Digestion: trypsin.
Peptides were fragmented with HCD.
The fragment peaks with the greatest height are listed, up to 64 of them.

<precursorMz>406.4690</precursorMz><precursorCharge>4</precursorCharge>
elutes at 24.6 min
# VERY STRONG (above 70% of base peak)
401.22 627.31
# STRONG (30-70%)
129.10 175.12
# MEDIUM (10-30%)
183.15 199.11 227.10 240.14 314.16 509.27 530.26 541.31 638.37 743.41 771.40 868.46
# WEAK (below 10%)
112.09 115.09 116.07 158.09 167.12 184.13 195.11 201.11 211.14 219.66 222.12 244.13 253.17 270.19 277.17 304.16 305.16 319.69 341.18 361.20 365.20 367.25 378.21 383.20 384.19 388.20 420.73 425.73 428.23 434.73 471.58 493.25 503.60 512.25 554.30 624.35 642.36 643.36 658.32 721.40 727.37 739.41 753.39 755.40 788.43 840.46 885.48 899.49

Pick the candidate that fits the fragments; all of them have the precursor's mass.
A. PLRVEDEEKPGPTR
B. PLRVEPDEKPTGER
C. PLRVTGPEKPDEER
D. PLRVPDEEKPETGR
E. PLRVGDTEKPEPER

The answer is E, PLRVGDTEKPEPER. Ion types: b and y; matched: 6 for A, 7 for B, 7 for C, 6 for D and 20 for E.

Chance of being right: 0.99
Annotation: y3 at 401.22 | y5 at 627.31 | y1 at 175.12 | internal-PE at 227.10 | y13+++ at 509.27 | b6 at 638.37 | y5++ at 314.16 | internal-PE-CO at 199.11 | b8 at 868.46 | y4 at 530.26 | a2 at 183.15 | y3-NH3 at 384.19 | y4-H2O at 512.25 | b6++ at 319.69 | y3++ at 201.11 | b7 at 739.41 | b7-H2O at 721.40 | y5-H2O++ at 305.16 | b5-H2O++ at 253.17 | internal-RVGD at 428.23 | y6 at 755.40 | b8++ at 434.73 | y6++ at 378.21 | a8 at 840.46 | b3 at 367.25 | y12+++ at 471.58 | y8++ at 493.25 | y3-H2O at 383.20 | y2 at 304.16 | b7-H2O++ at 361.20 | y1-NH3 at 158.09 | internal-LR at 270.19 | b3++ at 184.13 | immonium R-NH3 at 112.09 | b8-H2O++ at 425.73 | b2 at 211.14